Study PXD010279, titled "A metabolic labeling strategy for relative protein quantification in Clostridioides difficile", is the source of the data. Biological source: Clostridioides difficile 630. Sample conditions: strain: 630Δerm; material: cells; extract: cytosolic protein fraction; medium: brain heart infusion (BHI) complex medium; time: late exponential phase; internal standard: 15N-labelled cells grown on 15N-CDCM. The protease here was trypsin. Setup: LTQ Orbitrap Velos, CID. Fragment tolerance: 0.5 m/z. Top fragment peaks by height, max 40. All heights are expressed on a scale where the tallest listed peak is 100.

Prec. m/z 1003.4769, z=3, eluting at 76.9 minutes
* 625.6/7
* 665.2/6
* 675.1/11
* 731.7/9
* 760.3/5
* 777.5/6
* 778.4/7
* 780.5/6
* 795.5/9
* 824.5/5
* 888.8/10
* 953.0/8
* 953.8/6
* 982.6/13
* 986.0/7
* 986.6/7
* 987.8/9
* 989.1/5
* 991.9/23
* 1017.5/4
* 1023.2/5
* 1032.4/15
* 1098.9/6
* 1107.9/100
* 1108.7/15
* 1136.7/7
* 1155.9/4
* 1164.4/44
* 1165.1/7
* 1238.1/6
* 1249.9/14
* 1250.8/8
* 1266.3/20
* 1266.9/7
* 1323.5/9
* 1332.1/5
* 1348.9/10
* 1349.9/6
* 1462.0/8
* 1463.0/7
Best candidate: TFDNGM[Oxidation]IC[Trioxidation]ASEQSVIVLENIYNEVKK - strong
Modifications: oxidation on M6 and trioxidation on C8; Elemental formula: C128H206N32O47S2; Error: -2.2 ppm; Backbone bonds with an ion: 14 of 25; Protein's organism: Clostridioides difficile; Neutral mass: 3007.409 Da
Peaks accounted for: 625.6 y10^2, 675.1 y11^2, 731.7 y12^2, 777.5 b7-H2O, 778.4 b7-NH3, 780.5 y6, 795.5 b7, 824.5 y14^2, 888.8 y15^2, 953.0 y16^2, 987.8 y17-H2O^2, 1017.5 b9, 1023.2 y18-H2O^2, 1032.4 y18^2, 1107.9 y19^2, 1136.7 y9, 1164.4 y20^2, 1249.9 y10, 1250.8 y10 iso1, 1266.3 y22^2, 1323.5 y23^2, 1348.9 y11, 1349.9 y11 iso1, 1462.0 y12, 1463.0 y12 iso1